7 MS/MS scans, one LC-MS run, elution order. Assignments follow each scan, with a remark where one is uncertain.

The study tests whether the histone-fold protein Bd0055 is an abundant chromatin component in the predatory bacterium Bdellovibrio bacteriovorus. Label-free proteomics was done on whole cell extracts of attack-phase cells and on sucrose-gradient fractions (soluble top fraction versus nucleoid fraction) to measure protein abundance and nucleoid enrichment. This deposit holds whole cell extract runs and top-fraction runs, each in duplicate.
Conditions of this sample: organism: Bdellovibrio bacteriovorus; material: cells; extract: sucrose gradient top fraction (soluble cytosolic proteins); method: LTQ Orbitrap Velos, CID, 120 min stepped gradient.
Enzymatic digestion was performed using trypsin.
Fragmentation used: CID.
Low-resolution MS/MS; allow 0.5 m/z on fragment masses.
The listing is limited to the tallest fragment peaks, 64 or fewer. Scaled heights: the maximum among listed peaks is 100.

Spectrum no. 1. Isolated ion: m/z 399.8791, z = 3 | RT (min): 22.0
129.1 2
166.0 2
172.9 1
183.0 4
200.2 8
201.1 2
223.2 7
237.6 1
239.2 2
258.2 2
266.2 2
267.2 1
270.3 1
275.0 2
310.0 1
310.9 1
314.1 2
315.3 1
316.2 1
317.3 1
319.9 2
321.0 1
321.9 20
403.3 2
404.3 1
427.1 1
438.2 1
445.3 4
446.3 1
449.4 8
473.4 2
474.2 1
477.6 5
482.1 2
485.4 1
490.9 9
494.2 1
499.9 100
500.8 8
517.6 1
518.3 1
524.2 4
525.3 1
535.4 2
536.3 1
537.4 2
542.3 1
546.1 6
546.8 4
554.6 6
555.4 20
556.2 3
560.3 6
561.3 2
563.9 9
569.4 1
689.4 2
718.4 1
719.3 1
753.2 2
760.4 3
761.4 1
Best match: AQTHAEDLK[+57.0215]K (more likely than not)
Matched peaks:
129.1 2 ?
166.0 2 ?
172.9 1 ?
183.0 4 b2-17
200.2 8 b2
201.1 2 ?
223.2 7 y3^2+
237.6 1 ?
239.2 2 ?
258.2 2 ?
266.2 2 ?
267.2 1 ?
270.3 1 ?
275.0 2 ?
310.0 1 ?
310.9 1 ?
314.1 2 ?
315.3 1 ?
316.2 1 ?
317.3 1 ?
319.9 2 ?
321.0 1 ?
321.9 20 ?
403.3 2 ?
404.3 1 ?
427.1 1 ?
438.2 1 ?
445.3 4 y3
446.3 1 y3 isotope
449.4 8 y7^2+
473.4 2 ?
474.2 1 ?
477.6 5 ?
482.1 2 ?
485.4 1 ?
490.9 9 y8-18^2+
494.2 1 ?
499.9 100 y8^2+
500.8 8 ?
517.6 1 ?
518.3 1 ?
524.2 4 ?
525.3 1 ?
535.4 2 ?
536.3 1 ?
537.4 2 ?
542.3 1 ?
546.1 6 ?
546.8 4 ?
554.6 6 ?
555.4 20 ?
556.2 3 ?
560.3 6 y4
561.3 2 y4 isotope
563.9 9 y9^2+
569.4 1 ?
689.4 2 ?
718.4 1 ?
719.3 1 ?
753.2 2 b7
760.4 3 y6
761.4 1 y6 isotope

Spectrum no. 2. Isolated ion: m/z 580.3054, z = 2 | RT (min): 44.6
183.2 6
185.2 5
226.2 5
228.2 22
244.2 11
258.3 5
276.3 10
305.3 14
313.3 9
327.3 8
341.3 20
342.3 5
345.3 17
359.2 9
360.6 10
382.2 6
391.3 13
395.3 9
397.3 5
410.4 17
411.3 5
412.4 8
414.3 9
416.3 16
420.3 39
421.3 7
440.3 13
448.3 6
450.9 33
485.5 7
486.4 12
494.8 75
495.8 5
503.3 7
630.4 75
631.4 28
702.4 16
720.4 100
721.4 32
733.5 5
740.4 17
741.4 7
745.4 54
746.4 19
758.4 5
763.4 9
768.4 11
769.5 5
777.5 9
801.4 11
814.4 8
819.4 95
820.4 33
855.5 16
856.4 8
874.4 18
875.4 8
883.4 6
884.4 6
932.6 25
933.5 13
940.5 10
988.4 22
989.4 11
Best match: GAVIVYHN[+0.9840]GTK (highly likely)
Bonds covered: 5 of 10
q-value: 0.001
Organism: Bdellovibrio bacteriovorus
Matched peaks:
183.2 6 ?
185.2 5 ?
226.2 5 ?
228.2 22 b3
244.2 11 ?
258.3 5 ?
276.3 10 ?
305.3 14 y3
313.3 9 a4
327.3 8 ?
341.3 20 b4
342.3 5 ?
345.3 17 ?
359.2 9 ?
360.6 10 ?
382.2 6 ?
391.3 13 ?
395.3 9 ?
397.3 5 ?
410.4 17 y7^2+
411.3 5 ?
412.4 8 ?
414.3 9 ?
416.3 16 ?
420.3 39 y4
421.3 7 y4 isotope
440.3 13 b5
448.3 6 ?
450.9 33 ?
485.5 7 ?
486.4 12 ?
494.8 75 ?
495.8 5 ?
503.3 7 ?
630.4 75 ?
631.4 28 ?
702.4 16 y6-18
720.4 100 y6
721.4 32 y6 isotope
733.5 5 ?
740.4 17 b7
741.4 7 b7 isotope
745.4 54 ?
746.4 19 ?
758.4 5 ?
763.4 9 ?
768.4 11 ?
769.5 5 ?
777.5 9 ?
801.4 11 y7-18
814.4 8 ?
819.4 95 y7
820.4 33 y7 isotope
855.5 16 b8
856.4 8 b8 isotope
874.4 18 ?
875.4 8 ?
883.4 6 ?
884.4 6 ?
932.6 25 y8
933.5 13 y8 isotope
940.5 10 ?
988.4 22 ?
989.4 11 ?

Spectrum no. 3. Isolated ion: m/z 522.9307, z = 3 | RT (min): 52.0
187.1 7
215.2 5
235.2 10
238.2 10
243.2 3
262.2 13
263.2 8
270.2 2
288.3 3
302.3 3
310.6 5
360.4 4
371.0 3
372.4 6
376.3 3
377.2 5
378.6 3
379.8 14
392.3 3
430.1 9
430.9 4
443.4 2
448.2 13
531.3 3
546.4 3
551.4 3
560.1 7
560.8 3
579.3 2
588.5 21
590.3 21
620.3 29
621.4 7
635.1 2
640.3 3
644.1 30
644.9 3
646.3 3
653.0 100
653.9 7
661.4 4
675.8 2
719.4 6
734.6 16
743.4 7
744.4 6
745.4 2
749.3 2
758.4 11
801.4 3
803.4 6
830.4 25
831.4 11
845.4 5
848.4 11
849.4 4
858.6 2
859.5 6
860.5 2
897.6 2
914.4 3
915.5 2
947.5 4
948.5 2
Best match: VYEGDK[+57.0215]VVTAADSR (about even); VYEGD[+57.0215]KVVTAADSR (less likely)
These differ only in where the modification sits.
Matched peaks under the best match:
187.1 7 ?
215.2 5 ?
235.2 10 a2
238.2 10 ?
243.2 3 ?
262.2 13 y2
263.2 8 ?
270.2 2 ?
288.3 3 ?
302.3 3 ?
310.6 5 ?
360.4 4 ?
371.0 3 ?
372.4 6 ?
376.3 3 ?
377.2 5 y3
378.6 3 ?
379.8 14 ?
392.3 3 b3
430.1 9 ?
430.9 4 ?
443.4 2 ?
448.2 13 y4
531.3 3 ?
546.4 3 ?
551.4 3 ?
560.1 7 ?
560.8 3 ?
579.3 2 ?
588.5 21 y11^2+
590.3 21 ?
620.3 29 y6
621.4 7 y6 isotope
635.1 2 ?
640.3 3 ?
644.1 30 ?
644.9 3 ?
646.3 3 ?
653.0 100 y12^2+
653.9 7 ?
661.4 4 ?
675.8 2 ?
719.4 6 y7
734.6 16 y13^2+
743.4 7 ?
744.4 6 ?
745.4 2 ?
749.3 2 b6
758.4 11 ?
801.4 3 ?
803.4 6 ?
830.4 25 b7-18
831.4 11 b7-18 isotope
845.4 5 ?
848.4 11 b7
849.4 4 b7 isotope
858.6 2 ?
859.5 6 ?
860.5 2 ?
897.6 2 ?
914.4 3 ?
915.5 2 ?
947.5 4 b8
948.5 2 b8 isotope

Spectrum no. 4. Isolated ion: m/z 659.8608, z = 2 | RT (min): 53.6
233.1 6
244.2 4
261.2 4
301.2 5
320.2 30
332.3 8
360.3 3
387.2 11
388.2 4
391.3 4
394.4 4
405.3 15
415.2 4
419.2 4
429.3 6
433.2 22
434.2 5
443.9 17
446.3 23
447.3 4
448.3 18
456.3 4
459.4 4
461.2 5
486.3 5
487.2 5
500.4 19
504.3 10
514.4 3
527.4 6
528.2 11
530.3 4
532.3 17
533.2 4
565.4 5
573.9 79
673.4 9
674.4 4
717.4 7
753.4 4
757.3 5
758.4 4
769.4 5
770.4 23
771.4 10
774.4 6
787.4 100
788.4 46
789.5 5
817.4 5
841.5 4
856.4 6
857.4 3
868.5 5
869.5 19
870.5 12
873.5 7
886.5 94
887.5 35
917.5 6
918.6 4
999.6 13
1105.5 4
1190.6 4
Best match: GDFIVNQVNK[+57.0215]K (more likely than not)
Matched peaks:
233.1 6 ?
244.2 4 ?
261.2 4 ?
301.2 5 ?
320.2 30 b3
332.3 8 y2
360.3 3 ?
387.2 11 ?
388.2 4 ?
391.3 4 ?
394.4 4 y6^2+
405.3 15 a4
415.2 4 b4-18
419.2 4 ?
429.3 6 y3-17
433.2 22 b4
434.2 5 b4 isotope
443.9 17 y7^2+
446.3 23 y3
447.3 4 y3 isotope
448.3 18 ?
456.3 4 ?
459.4 4 ?
461.2 5 ?
486.3 5 ?
487.2 5 ?
500.4 19 y8^2+
504.3 10 a5
514.4 3 b5-18
527.4 6 y4-18
528.2 11 y4-17
530.3 4 ?
532.3 17 b5
533.2 4 b5 isotope
565.4 5 ?
573.9 79 y9^2+
673.4 9 y5
674.4 4 y5 isotope
717.4 7 ?
753.4 4 ?
757.3 5 b7-17
758.4 4 ?
769.4 5 y6-18
770.4 23 y6-17
771.4 10 y6-17 isotope
774.4 6 b7
787.4 100 y6
788.4 46 y6 isotope
789.5 5 ?
817.4 5 ?
841.5 4 ?
856.4 6 b8-17
857.4 3 b8-17 isotope
868.5 5 y7-18
869.5 19 y7-17
870.5 12 y7-17 isotope
873.5 7 b8
886.5 94 y7
887.5 35 y7 isotope
917.5 6 ?
918.6 4 ?
999.6 13 y8
1105.5 4 ?
1190.6 4 ?

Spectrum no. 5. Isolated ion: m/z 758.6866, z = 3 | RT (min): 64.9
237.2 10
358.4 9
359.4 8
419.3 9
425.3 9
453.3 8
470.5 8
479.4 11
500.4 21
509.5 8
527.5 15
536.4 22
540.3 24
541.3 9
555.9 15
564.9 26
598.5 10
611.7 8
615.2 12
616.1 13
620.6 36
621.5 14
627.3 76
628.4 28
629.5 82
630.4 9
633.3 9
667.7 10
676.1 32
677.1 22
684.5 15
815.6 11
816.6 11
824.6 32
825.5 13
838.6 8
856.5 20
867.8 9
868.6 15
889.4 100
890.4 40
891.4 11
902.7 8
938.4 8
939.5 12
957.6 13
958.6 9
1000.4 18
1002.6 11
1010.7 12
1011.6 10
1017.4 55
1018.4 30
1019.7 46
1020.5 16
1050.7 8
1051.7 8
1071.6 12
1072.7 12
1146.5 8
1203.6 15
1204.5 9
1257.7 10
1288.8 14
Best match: VHYK[+57.0215]GTLTNGEQFDSSYDR (more likely than not)
Matched peaks:
237.2 10 b2
358.4 9 ?
359.4 8 ?
419.3 9 ?
425.3 9 ?
453.3 8 y3
470.5 8 ?
479.4 11 b8^2+
500.4 21 ?
509.5 8 ?
527.5 15 b9-18^2+
536.4 22 b9^2+
540.3 24 y4
541.3 9 y4 isotope
555.9 15 b10-18^2+
564.9 26 b10^2+ or y9-18^2+
598.5 10 ?
611.7 8 ?
615.2 12 ?
616.1 13 ?
620.6 36 ?
621.5 14 ?
627.3 76 y5
628.4 28 y5 isotope
629.5 82 b11^2+
630.4 9 ?
633.3 9 ?
667.7 10 ?
676.1 32 ?
677.1 22 ?
684.5 15 b12-18^2+
815.6 11 b14-18^2+
816.6 11 ?
824.6 32 b14^2+
825.5 13 ?
838.6 8 b7-18
856.5 20 b7
867.8 9 b15^2+
868.6 15 ?
889.4 100 y7
890.4 40 y7 isotope
891.4 11 ?
902.7 8 ?
938.4 8 y16^2+
939.5 12 b8-18
957.6 13 b8
958.6 9 b8 isotope
1000.4 18 y8-17
1002.6 11 ?
1010.7 12 ?
1011.6 10 ?
1017.4 55 y8
1018.4 30 y8 isotope
1019.7 46 y17^2+
1020.5 16 ?
1050.7 8 b18^2+
1051.7 8 ?
1071.6 12 b9
1072.7 12 ?
1146.5 8 y9
1203.6 15 y10
1204.5 9 y10 isotope
1257.7 10 b11
1288.8 14 ?

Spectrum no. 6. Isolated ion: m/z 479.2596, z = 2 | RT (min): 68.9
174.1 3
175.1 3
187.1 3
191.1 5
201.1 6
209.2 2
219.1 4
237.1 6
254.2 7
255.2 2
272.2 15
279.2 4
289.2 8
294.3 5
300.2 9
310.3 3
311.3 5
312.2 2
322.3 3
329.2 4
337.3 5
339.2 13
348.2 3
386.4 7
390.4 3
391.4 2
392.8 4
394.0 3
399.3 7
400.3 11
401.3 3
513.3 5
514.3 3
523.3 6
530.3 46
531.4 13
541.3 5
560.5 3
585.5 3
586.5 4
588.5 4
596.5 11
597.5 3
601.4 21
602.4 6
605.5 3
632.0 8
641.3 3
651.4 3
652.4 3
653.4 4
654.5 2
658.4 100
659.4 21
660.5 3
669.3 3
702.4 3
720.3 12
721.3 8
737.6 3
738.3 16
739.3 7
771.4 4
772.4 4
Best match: AN[+0.9840]LGALQNR (almost certain)
Bonds covered: 7 of 8
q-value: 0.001
Matched peaks:
174.1 3 ?
175.1 3 y1
187.1 3 b2
191.1 5 ?
201.1 6 ?
209.2 2 ?
219.1 4 ?
237.1 6 ?
254.2 7 ?
255.2 2 ?
272.2 15 a3
279.2 4 ?
289.2 8 y2
294.3 5 ?
300.2 9 b3
310.3 3 ?
311.3 5 ?
312.2 2 ?
322.3 3 ?
329.2 4 ?
337.3 5 ?
339.2 13 b4-18
348.2 3 ?
386.4 7 ?
390.4 3 ?
391.4 2 ?
392.8 4 ?
394.0 3 ?
399.3 7 ?
400.3 11 a5 or y3-17
401.3 3 ?
513.3 5 ?
514.3 3 ?
523.3 6 b6-18
530.3 46 y4
531.4 13 y4 isotope
541.3 5 b6
560.5 3 ?
585.5 3 ?
586.5 4 ?
588.5 4 ?
596.5 11 ?
597.5 3 ?
601.4 21 y5
602.4 6 y5 isotope
605.5 3 ?
632.0 8 ?
641.3 3 ?
651.4 3 b7-18
652.4 3 b7-17
653.4 4 ?
654.5 2 ?
658.4 100 y6
659.4 21 y6 isotope
660.5 3 ?
669.3 3 b7
702.4 3 ?
720.3 12 ?
721.3 8 ?
737.6 3 ?
738.3 16 ?
739.3 7 ?
771.4 4 y7
772.4 4 ?

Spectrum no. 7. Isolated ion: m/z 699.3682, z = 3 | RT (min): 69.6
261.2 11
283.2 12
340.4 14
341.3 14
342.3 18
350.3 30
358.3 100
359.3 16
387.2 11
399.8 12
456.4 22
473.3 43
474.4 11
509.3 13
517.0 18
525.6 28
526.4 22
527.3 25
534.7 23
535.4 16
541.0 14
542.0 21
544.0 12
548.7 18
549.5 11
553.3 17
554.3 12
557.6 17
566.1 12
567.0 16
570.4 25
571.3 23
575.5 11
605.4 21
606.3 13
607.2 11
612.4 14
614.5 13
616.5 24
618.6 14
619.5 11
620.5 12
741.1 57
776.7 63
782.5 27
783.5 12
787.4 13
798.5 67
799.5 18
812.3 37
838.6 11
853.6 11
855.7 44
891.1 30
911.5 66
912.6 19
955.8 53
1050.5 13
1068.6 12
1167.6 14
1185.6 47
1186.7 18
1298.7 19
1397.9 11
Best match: SVEASAAPK[+57.0215]STVIVPEDPNK (more likely than not)
Matched peaks:
261.2 11 y2
283.2 12 ?
340.4 14 ?
341.3 14 ?
342.3 18 ?
350.3 30 y6^2+
358.3 100 y3
359.3 16 y3 isotope
387.2 11 b4
399.8 12 y7^2+
456.4 22 ?
473.3 43 y4
474.4 11 y4 isotope
509.3 13 ?
517.0 18 ?
525.6 28 ?
526.4 22 ?
527.3 25 b6-18
534.7 23 ?
535.4 16 ?
541.0 14 ?
542.0 21 y15^3+
544.0 12 b11^2+
548.7 18 ?
549.5 11 ?
553.3 17 ?
554.3 12 ?
557.6 17 ?
566.1 12 ?
567.0 16 ?
570.4 25 ?
571.3 23 ?
575.5 11 ?
605.4 21 ?
606.3 13 ?
607.2 11 ?
612.4 14 ?
614.5 13 ?
616.5 24 b7
618.6 14 ?
619.5 11 ?
620.5 12 ?
741.1 57 y13^2+
776.7 63 y14^2+
782.5 27 ?
783.5 12 ?
787.4 13 ?
798.5 67 y7
799.5 18 y7 isotope
812.3 37 y15^2+ or b16^2+
838.6 11 ?
853.6 11 ?
855.7 44 y16^2+
891.1 30 y17^2+
911.5 66 y8
912.6 19 y8 isotope
955.8 53 y18^2+
1050.5 13 ?
1068.6 12 b11-18
1167.6 14 ?
1185.6 47 b12
1186.7 18 b12 isotope
1298.7 19 b13
1397.9 11 b14